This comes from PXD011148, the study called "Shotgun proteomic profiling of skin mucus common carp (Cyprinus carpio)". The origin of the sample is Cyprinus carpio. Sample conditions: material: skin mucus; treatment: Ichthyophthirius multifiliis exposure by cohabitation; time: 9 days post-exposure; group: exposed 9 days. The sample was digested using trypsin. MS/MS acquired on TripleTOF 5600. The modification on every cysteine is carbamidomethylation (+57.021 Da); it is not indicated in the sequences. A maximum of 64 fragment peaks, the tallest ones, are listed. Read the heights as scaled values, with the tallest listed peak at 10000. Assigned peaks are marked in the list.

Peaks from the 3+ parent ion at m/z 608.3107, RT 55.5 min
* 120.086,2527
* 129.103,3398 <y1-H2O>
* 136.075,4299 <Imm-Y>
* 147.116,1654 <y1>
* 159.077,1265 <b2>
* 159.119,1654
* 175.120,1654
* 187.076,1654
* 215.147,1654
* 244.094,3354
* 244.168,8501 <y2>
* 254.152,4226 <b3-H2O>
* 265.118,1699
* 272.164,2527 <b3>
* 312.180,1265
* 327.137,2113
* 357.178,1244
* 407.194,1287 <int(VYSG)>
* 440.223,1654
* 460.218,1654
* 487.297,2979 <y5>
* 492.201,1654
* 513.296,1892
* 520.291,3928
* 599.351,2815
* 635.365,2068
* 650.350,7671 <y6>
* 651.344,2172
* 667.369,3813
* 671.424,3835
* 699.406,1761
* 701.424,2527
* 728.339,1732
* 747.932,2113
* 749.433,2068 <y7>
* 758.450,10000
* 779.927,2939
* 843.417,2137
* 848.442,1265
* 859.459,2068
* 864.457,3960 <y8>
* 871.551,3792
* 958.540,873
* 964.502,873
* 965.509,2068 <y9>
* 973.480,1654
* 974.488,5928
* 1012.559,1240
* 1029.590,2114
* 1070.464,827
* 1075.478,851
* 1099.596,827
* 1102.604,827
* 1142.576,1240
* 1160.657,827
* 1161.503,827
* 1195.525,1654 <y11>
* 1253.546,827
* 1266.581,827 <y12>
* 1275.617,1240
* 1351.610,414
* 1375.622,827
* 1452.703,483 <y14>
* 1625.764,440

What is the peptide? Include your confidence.
GTIVSVADDTDVYSGVPK
Match confidence: 99%

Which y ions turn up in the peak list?
y1, y2, y5, y6, y7, y8, y9, y11, y12 and y14.

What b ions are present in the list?
b2 and b3.

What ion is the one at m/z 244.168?
Peak at m/z 244.168, assigned y2: the last 2 residues (PK), charge 1+.

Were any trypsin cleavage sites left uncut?
Count: 0.